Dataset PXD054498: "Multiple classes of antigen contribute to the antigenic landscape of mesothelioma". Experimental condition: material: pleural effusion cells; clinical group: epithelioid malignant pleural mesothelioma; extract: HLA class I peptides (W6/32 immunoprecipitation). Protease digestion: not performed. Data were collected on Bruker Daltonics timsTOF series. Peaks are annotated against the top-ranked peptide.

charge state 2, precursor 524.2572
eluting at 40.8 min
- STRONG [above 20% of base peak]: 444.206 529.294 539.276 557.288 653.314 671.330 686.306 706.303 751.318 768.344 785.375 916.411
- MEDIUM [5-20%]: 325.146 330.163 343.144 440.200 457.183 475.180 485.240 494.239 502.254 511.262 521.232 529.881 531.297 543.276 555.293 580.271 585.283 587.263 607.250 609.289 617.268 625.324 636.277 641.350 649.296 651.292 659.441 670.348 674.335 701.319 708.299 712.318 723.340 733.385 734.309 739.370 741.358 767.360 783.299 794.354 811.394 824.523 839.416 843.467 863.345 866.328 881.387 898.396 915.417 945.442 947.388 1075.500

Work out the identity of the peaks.
- 330.163: b3
- 444.206: b4
- 557.288: b5
- 671.330: b6
- 785.375: b7
- 916.411: b8
- 701.319: y6-17
- 539.276: b5-18
- 653.314: b6-18
- 767.360: b7-18
- 768.344: b7-17
- 898.396: b8-18
- 529.294: a5

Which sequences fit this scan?
1) TEVNLNNML (firm, 99%)

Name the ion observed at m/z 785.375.
At m/z 785.375: b7, corresponding to the first 7 residues (TEVNLNN), charge 1+.

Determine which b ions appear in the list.
b3, b4, b5, b6, b7 and b8.

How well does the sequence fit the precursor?
The m/z should be 524.2606 in theory, so the error is -6.5 ppm.

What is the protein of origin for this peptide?
Transmembrane protein 164 (TMEM164, Q5U3C3), residues 231 to 239.